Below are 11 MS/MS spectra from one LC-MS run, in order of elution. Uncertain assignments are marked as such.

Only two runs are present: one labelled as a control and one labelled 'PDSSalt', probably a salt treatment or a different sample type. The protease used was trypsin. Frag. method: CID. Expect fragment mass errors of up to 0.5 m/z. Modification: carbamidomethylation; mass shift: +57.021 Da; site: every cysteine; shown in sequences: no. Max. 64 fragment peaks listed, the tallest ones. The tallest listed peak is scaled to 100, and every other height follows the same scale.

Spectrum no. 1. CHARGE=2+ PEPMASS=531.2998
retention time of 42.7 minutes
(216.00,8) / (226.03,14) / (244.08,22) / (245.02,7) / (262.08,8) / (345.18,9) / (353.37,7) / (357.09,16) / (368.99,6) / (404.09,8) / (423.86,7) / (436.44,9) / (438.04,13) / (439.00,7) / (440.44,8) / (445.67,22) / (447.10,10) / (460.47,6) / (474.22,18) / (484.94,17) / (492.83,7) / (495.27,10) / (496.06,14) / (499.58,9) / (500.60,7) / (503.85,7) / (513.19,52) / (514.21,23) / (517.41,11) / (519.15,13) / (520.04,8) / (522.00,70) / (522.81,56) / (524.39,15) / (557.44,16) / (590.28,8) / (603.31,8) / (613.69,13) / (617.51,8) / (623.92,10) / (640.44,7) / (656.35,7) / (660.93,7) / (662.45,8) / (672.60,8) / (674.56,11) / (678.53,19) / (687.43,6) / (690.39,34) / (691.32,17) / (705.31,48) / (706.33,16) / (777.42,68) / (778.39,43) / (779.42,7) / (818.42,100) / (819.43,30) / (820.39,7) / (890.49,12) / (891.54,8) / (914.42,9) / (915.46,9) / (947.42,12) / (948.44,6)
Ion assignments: 244.08 = y2-H2O+; 262.08 = y2+; 353.37 = b4-H2O+; 474.22 = y4+; 522.00 = parent-H2O++; 603.31 = y5+; 690.39 = y6+; 691.32 = y6+ M+1; 777.42 = y7+; 778.39 = y7+ M+1; 890.49 = y8+; 891.54 = y8+ M+1; 914.42 = b9+; 947.42 = y9+; 948.44 = y9+ M+1
Possible peptides: {"LGISSEIVDK with an M+1 precursor": "99%"}
Explained intensity: 31%; Observed mass: 1060.585 Da (M+1 peak)

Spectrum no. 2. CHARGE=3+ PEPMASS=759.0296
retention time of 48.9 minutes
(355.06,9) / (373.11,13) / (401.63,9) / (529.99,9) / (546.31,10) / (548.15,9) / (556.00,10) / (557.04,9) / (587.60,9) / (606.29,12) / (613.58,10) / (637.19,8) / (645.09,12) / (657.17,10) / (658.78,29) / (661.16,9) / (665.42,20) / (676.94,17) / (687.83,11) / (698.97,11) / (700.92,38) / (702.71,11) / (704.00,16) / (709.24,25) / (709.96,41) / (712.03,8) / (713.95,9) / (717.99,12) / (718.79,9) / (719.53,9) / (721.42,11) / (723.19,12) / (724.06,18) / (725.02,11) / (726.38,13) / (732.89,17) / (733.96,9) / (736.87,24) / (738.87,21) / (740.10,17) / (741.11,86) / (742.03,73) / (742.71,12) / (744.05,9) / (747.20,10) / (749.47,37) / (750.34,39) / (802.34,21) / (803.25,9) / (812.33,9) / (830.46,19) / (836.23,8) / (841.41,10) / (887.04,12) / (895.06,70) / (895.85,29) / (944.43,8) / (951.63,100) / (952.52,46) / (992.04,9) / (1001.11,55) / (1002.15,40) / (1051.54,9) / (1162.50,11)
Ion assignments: 373.11 = b4+; 606.29 = y5+; 700.92 = y18+++; 709.24 = y12++; 726.38 = b7-H2O+; 736.87 = b13++; 802.34 = y7+; 803.25 = y7+ M+1; 830.46 = y14++; 895.06 = y15++; 951.63 = y16++; 1001.11 = y17++
Possible peptides: {"SSVVIEEIQDDEKPVDDNSR with an M+1 precursor": "99%"}
Explained intensity: 31%; Observed mass: 2274.067 Da (M+1 peak)

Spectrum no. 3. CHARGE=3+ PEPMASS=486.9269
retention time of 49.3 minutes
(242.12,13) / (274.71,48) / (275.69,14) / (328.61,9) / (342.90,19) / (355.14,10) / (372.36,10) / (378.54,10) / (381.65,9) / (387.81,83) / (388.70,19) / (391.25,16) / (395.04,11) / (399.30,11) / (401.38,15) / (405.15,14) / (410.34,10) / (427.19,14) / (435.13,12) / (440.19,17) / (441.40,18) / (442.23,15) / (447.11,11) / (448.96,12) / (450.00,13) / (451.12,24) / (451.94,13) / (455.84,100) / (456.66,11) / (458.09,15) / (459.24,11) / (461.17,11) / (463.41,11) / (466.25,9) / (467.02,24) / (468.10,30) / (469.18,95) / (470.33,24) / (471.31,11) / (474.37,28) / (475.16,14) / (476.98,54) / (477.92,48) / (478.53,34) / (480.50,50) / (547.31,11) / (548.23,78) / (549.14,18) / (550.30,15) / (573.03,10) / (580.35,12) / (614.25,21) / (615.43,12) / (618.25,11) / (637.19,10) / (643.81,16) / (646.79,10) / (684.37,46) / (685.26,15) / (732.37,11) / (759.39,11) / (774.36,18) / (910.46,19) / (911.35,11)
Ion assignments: 242.12 = b2+; 274.71 = y4++; 342.90 = b6++; 387.81 = y6++; 391.25 = b7++; 451.12 = y3+; 455.84 = b8++; 480.50 = parent-H2O+++; 548.23 = y4+; 549.14 = y4+ M+1; 684.37 = b6+; 685.26 = b6+ M+1; 774.36 = y6+; 910.46 = b8+; 911.35 = b8+ M+1
Possible peptides: {"LKDVDLPEPEFR with an M+1 precursor": "99%"}
Explained intensity: 40%; Observed mass: 1457.759 Da (M+1 peak)

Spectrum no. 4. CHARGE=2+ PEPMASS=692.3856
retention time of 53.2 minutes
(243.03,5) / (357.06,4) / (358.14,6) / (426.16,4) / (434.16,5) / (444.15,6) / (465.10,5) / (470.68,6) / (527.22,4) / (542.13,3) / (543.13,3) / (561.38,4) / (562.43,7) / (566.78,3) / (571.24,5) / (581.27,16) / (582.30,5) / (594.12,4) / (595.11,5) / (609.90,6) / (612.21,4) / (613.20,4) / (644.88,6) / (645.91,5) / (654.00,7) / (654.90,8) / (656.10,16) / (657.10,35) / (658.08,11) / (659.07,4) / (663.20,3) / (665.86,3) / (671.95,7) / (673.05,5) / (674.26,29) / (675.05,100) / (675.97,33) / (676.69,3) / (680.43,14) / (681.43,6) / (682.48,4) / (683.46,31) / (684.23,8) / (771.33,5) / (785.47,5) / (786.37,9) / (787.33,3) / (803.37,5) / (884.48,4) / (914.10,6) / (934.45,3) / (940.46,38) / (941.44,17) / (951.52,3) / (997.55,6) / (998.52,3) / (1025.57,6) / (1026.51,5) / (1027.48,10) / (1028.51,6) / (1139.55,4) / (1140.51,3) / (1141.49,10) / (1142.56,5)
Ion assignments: 612.21 = b6+; 656.10 = y6+ or y12++; 771.33 = y7+; 1025.57 = b10+; 1026.51 = b10+ M+1; 1139.55 = b11+
Possible peptides: {"ASNILLDANLNPK with an M+1 precursor": "70%", "anything else": "30%"}
Observed mass: 1382.757 Da (M+1 peak)

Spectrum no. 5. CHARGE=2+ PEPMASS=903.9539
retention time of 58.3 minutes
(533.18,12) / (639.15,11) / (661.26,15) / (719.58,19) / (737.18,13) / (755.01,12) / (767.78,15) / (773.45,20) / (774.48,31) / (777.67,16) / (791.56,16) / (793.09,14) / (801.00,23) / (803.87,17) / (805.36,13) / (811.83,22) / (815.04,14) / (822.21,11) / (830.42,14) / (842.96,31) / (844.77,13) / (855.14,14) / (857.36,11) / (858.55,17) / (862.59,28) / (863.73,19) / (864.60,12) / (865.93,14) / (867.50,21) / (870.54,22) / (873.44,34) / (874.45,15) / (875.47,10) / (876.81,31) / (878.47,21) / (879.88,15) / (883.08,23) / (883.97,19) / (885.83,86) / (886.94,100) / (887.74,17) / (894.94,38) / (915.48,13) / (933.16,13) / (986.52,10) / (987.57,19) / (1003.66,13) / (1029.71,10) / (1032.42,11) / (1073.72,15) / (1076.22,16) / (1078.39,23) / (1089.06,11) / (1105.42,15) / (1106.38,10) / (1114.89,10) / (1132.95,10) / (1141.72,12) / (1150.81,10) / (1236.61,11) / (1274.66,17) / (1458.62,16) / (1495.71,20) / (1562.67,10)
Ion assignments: 533.18 = y5+; 639.15 = b6-H2O+; 661.26 = y6+; 774.48 = y7+; 873.44 = y8+; 874.45 = y8+ M+1; 915.48 = b8-H2O+; 933.16 = b8+; 986.52 = y9+; 1032.42 = b9+; 1236.61 = y11+; 1458.62 = b13-NH3+; 1495.71 = y14+; 1562.67 = b14+
Possible peptides: {"FYSGDSYIVLQTTSPK with an M+1 precursor": "99%"}
Explained intensity: 18%; Observed mass: 1805.893 Da (M+1 peak)

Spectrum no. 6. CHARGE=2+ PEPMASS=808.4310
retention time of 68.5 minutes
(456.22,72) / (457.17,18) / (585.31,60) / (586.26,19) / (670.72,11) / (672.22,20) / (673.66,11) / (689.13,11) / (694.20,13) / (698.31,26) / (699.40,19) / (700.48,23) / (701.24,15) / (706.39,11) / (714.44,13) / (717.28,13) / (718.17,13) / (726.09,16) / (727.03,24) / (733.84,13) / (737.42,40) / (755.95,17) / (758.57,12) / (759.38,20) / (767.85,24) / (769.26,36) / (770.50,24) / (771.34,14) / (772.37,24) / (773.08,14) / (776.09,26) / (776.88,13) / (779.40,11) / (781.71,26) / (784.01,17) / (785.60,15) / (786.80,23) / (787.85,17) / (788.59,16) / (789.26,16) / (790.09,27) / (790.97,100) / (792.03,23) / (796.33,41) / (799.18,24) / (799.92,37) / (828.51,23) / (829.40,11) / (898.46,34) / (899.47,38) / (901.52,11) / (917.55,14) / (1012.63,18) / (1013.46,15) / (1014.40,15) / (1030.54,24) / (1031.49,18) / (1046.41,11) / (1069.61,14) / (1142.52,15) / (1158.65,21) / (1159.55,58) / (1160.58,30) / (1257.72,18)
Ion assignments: 456.22 = y4+; 457.17 = b5+; 585.31 = y5+; 698.31 = y6+; 717.28 = b7+; 769.26 = y7+; 779.40 = y14++; 799.18 = parent-H2O++; 898.46 = y8+; 899.47 = b9-H2O+; 917.55 = b9+; 1030.54 = b10+; 1031.49 = b10+ M+1; 1142.52 = b11-NH3+; 1158.65 = y10+; 1159.55 = b11+; 1160.58 = b11+ M+1; 1257.72 = y11+
Possible peptides: {"GNSVVM[+15.9949]IEALEPIAR with an M+1 precursor": "99%"}
Explained intensity: 36%; Observed mass: 1614.847 Da (M+1 peak)

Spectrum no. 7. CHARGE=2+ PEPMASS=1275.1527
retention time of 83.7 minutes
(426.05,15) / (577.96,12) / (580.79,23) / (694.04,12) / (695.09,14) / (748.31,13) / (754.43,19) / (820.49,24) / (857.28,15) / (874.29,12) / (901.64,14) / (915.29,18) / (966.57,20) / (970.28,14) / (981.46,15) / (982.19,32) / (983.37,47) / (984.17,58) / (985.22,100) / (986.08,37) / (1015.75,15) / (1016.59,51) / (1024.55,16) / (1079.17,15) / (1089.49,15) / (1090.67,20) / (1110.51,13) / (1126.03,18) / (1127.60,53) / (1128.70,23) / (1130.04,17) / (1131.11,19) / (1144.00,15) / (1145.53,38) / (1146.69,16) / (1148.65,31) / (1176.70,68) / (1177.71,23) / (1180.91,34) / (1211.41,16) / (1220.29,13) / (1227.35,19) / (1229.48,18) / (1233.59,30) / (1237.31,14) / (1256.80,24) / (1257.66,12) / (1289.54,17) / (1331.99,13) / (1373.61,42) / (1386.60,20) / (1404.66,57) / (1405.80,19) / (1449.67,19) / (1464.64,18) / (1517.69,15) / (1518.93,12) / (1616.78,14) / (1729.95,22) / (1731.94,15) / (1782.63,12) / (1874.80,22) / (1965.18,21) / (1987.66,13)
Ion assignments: 694.04 = y13-H2O++; 820.49 = y8+; 915.29 = b9-H2O+; 1016.59 = y10+; 1127.60 = b11-H2O+; 1128.70 = b11-H2O+ M+1; 1145.53 = b11+; 1146.69 = b11+ M+1; 1176.70 = y11+; 1177.71 = y11+ M+1; 1289.54 = y12+; 1373.61 = b13+; 1386.60 = y13-H2O+; 1404.66 = y13+; 1405.80 = y13+ M+1; 1517.69 = y14+; 1616.78 = y15+; 1729.95 = b16+; 1874.80 = y18+
Possible peptides: {"LMTSELSGNVIDICPVGALTSKPF": "90%"}
Precursor error: -0.3 ppm; Explained intensity: 37%; Observed mass: 2548.291 Da

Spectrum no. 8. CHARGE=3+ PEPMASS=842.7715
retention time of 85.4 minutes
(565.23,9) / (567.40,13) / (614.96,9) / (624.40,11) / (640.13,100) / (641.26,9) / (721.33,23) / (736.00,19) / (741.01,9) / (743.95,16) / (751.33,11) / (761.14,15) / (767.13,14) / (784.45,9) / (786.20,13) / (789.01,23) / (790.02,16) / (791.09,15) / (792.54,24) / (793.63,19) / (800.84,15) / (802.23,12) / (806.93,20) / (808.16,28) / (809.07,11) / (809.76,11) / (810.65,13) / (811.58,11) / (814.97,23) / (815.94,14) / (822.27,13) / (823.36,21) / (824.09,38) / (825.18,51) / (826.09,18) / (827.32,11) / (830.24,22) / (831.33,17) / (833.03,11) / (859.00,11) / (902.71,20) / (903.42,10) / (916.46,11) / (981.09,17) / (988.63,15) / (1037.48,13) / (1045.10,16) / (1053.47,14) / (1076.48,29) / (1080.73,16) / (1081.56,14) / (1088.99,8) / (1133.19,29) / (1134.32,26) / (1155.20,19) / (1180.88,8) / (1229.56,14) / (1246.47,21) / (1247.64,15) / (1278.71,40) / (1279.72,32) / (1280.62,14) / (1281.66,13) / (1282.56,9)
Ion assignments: 565.23 = y5+; 567.40 = b11++; 640.13 = y11++; 721.33 = b7+; 792.54 = y7+; 808.16 = b8+; 809.07 = b8+ M+1; 810.65 = y14++ or b15++; 859.00 = y15++; 902.71 = y16++; 988.63 = y18++; 1045.10 = b19++; 1080.73 = b20++; 1246.47 = b12+; 1247.64 = b12+ M+1; 1278.71 = y11+; 1279.72 = y11+ M+1
Possible peptides: {"LSNYAATSPEVLPEFLQVEAFAK with an M+2 precursor": "90%"}
Explained intensity: 35%; Observed mass: 2525.293 Da (M+2 peak)

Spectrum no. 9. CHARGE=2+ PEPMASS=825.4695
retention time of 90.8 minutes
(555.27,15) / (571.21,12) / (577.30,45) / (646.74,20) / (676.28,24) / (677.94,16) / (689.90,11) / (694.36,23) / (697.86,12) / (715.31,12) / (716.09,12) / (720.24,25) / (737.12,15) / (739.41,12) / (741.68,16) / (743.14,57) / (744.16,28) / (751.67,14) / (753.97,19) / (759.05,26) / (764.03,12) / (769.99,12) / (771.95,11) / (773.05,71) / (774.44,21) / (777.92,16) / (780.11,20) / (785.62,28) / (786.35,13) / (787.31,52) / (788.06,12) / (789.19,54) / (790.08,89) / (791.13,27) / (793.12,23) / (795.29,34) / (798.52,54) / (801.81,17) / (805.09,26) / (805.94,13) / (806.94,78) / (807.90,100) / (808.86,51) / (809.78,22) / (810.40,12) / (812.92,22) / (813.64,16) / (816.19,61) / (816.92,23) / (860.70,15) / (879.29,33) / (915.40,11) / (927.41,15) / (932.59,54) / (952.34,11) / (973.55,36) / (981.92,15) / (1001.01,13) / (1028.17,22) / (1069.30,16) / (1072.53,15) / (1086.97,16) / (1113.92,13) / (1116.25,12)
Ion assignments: -
Possible peptides: no reliable match
Observed mass: 1648.924 Da

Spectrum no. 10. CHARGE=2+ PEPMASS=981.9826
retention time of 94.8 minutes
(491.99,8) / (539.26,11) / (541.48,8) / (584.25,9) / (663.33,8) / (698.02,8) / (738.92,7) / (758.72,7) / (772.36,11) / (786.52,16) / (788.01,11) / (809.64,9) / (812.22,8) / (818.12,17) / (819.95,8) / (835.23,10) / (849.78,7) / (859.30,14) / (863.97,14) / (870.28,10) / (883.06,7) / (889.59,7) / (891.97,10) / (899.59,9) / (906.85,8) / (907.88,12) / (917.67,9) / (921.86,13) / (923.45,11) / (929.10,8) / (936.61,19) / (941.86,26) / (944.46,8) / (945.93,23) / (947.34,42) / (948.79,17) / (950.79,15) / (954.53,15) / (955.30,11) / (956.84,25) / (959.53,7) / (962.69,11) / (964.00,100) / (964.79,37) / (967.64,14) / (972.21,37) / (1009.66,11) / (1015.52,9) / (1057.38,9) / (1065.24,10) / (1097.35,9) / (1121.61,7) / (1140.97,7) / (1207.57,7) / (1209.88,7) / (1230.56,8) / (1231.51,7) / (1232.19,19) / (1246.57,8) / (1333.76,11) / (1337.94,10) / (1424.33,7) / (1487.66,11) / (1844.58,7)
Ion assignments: -
Possible peptides: unassigned
Observed mass: 1961.951 Da

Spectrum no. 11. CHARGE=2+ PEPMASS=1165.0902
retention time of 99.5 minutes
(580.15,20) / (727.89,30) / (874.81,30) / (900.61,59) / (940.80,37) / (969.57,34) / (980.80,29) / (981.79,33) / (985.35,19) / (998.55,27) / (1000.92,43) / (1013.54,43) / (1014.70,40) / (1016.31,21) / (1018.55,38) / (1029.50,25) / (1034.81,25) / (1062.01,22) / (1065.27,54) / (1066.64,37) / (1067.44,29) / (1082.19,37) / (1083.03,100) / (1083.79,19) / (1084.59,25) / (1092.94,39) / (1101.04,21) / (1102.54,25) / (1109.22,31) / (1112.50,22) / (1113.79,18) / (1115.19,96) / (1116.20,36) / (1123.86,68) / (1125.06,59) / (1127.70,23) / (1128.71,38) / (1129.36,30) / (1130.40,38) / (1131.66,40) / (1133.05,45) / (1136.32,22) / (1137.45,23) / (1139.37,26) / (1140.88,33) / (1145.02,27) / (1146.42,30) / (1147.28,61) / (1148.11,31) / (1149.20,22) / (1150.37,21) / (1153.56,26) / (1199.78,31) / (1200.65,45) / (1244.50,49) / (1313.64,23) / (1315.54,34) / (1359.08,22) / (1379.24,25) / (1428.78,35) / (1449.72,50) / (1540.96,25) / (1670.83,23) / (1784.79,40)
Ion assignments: 900.61 = y8+; 998.55 = b9-H2O+; 1013.54 = y9+; 1016.31 = b9+; 1029.50 = y18++; 1065.27 = y19++; 1084.59 = y10+; 1112.50 = b10-NH3+; 1129.36 = b10+ or y20++; 1199.78 = y11+; 1244.50 = b11+; 1315.54 = b12+; 1428.78 = b13+; 1540.96 = y14+; 1670.83 = b15+; 1784.79 = y16+
Possible peptides: {"AQAWSDEDLLDALNQLEVGLK with an M+1 precursor": "99%"}
Explained intensity: 24%; Observed mass: 2328.166 Da (M+1 peak)